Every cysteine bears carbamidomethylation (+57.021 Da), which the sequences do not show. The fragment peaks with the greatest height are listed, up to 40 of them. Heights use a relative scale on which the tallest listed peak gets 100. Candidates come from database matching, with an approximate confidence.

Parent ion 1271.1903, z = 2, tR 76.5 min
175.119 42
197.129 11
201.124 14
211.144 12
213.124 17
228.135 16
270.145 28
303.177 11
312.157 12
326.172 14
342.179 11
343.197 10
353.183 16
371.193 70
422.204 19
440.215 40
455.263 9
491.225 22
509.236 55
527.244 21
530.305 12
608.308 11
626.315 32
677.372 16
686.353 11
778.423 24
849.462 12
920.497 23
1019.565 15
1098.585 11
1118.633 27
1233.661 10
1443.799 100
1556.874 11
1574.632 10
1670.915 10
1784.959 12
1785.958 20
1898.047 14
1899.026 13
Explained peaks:
y1	175.119
internal-LP	211.144
b2	213.124
internal-IN	228.135
b3	270.145
y2	303.177
internal-PLD	326.172
internal-INN	342.179
a4	343.197
b4-H2O	353.183
b4	371.193
b5-H2O	440.215
internal-INNL	455.263
b6-H2O	527.244
y4	530.305
b7-H2O	626.315
y5	677.372
y6	778.423
y7	849.462
y8	920.497
y9	1019.565
b11	1098.585
y10	1118.633
y11	1233.661
y13	1443.799
y14	1556.874
y15	1670.915
y16	1784.959
y16 13C	1785.958
y17	1898.047
Suggested sequence: [+27.9949]-LAGTSSVINNLPLDVVAATFNLQR, 0.90
Molecular formula: C112H185N31O36; Calculated mass: 2540.3599 Da; Precursor mass error: +2.4 ppm

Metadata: The enzyme used for digestion was trypsin. Acquired with HCD fragmentation.